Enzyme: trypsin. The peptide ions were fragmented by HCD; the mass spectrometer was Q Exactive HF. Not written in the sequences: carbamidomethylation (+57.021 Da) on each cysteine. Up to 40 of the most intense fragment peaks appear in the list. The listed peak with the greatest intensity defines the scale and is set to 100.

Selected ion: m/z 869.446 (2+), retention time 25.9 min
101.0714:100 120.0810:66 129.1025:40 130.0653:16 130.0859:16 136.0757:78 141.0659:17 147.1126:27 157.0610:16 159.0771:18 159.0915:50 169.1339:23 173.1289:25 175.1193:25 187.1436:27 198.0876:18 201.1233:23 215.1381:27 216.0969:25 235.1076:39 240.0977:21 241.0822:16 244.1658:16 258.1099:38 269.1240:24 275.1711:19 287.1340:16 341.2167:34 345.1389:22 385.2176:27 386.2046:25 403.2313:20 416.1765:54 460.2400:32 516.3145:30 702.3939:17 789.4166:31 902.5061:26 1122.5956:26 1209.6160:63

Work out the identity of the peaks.
101.0714	imm(Q)
129.1025	y(1)-H2O
130.0859	y(1)-NH3
136.0757	imm(Y)
141.0659	b(2)-H2O
147.1126	y(1)
159.0771	b(2)
159.0915	imm(W)
173.1289	int(IS-CO)
198.0876	int(SQ-H2O)
201.1233	int(IS)
216.0969	int(SQ)
240.0977	int(QE-H2O)
258.1099	int(QE)
269.1240	b(3)-H2O
275.1711	y(2)
287.1340	b(3)
345.1389	int(SQE)
385.2176	y(3)-H2O
386.2046	y(3)-NH3
403.2313	y(3)
416.1765	b(4)
516.3145	y(4)
702.3939	y(5)
789.4166	y(6)
902.5061	y(7)
1122.5956	y(9)
1209.6160	y(10)

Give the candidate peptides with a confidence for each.
ASQEISGYLSWLQQK
How sure: 0.99

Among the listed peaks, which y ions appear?
y1, y2, y3, y4, y5, y6, y7, y9 and y10.

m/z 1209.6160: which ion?
The annotation at m/z 1209.6160 is y(10), which stands for the last 10 residues (SGYLSWLQQK), charge 1+.

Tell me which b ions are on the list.
b2, b3 and b4.

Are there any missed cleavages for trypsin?
None present.